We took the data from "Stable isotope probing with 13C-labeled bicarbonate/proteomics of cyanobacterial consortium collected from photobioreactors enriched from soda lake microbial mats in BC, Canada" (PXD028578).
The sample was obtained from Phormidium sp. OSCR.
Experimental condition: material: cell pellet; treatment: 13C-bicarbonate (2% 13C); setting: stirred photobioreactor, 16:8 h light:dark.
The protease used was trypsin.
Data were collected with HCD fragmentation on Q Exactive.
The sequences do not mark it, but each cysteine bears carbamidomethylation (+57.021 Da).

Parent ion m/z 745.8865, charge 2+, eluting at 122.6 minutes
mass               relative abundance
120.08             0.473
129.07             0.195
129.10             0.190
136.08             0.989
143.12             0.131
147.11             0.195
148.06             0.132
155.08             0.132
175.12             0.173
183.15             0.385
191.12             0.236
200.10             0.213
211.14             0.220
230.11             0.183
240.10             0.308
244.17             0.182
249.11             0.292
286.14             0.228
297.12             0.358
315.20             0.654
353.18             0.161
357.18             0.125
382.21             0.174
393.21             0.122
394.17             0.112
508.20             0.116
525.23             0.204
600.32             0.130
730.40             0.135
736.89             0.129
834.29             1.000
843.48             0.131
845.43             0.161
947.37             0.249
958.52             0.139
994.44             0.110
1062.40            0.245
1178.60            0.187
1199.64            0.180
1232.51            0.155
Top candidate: GAYPSTAIMNAVPAK (prob. 0.90)
Theoretical neutral mass: 1489.7599 Da | Backbone bonds with an ion: 6 of 14 | Precursor neutral mass: 1489.758 Da | Order taken from the database: G1-A2, P4-A7, M9-V12, P13-A14
Labelled peaks: 129.07: b2 | 129.10: y1-18 | 136.08: immonium Y | 147.11: y1 | 286.14: int. PST | 315.20: y3 | 357.18: int. PSTA | 382.21: int. NAVP | 600.32: y12(2+) | 730.40: y7 | 736.89: precursor-18(2+) | 843.48: y8 | 1199.64: y12